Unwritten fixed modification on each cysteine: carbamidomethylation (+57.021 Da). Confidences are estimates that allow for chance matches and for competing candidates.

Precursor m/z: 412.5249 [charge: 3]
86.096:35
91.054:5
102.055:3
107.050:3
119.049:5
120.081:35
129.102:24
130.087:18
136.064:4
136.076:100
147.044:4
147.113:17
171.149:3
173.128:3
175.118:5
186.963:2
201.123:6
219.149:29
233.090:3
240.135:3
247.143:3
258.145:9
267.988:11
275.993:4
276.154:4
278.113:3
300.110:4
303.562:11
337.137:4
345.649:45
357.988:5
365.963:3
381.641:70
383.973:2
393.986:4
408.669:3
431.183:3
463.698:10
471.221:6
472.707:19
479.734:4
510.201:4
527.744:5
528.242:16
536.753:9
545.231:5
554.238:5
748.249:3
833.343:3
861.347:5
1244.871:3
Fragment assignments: 86.096 imm L/I; 102.055 imm E; 120.081 imm F; 129.102 y1-H2O+; 130.087 y1-NH3+; 136.076 imm Y; 147.113 y1+; 258.145 y2-H2O+; 276.154 y2+; 278.113 b2+; 471.221 y8-NH3++; 479.734 y8++; 527.744 y9-H2O++; 528.242 y9-NH3++; 536.753 y9++; 861.347 b7+
Suggested sequence: YNFIADVVEK and a calcium ion in place of two protons (+37.947 Da), position not fixed by the fragments
Estimated confidence: fairly high, 90%
Measured neutral mass: 1234.553 Da

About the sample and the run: The sample under study is from Homo sapiens. Recorded for this sample: material: aortic valve leaflet; extract: 4 M guanidine hydrochloride extract (core matrisome), deglycosylated. Digestion protease: trypsin. Instrument = Q Exactive HF; fragmentation = HCD.